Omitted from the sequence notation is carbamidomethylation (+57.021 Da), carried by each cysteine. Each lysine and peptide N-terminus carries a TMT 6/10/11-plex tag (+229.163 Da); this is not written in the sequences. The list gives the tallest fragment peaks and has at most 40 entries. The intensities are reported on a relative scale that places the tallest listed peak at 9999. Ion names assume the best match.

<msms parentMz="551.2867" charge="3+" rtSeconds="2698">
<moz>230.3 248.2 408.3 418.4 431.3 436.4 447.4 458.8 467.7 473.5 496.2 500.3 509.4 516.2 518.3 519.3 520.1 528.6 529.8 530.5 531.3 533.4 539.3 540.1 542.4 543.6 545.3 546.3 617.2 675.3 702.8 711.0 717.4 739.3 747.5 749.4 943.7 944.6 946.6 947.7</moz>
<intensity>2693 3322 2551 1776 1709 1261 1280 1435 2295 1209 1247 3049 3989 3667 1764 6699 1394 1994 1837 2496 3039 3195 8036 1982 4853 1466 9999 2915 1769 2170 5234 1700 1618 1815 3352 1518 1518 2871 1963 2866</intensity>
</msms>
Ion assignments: 545.3 is p-18(3+), 509.4 is b(9)-18(2+), 467.7 is b(8)(2+), 675.3 is b(13)(2+), 739.3 is b(15)(2+), 418.4 is b(2), 617.2 is y(7), 518.3 is b(9)(2+), 431.3 is y(5), 711.0 is b(14)(2+), 458.8 is b(8)-18(2+), 496.2 is y(11)(2+)
Top candidate: STATATATTADGAAGR 0.90
Modifications: only the fixed ones; Formula: C63[13C]4H115N20[15N]O27; Monoisotopic mass: 1650.8376 Da; Error: +0.4 ppm; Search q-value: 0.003; Protein's organism: Paratrimastix pyriformis; Peptide ends: one end was not made by the enzyme; Residues the ladder does not order: S1-T2, A3-A5, T6-T8, A10-D11, G12-A13

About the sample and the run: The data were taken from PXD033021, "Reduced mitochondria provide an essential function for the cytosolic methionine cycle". Sample: Paratrimastix pyriformis. Proteins were proteolysed with trypsin. The measurements used Orbitrap Fusion as the mass spectrometer and CID for fragmentation. MS2 resolution: low (0.5 m/z tolerance).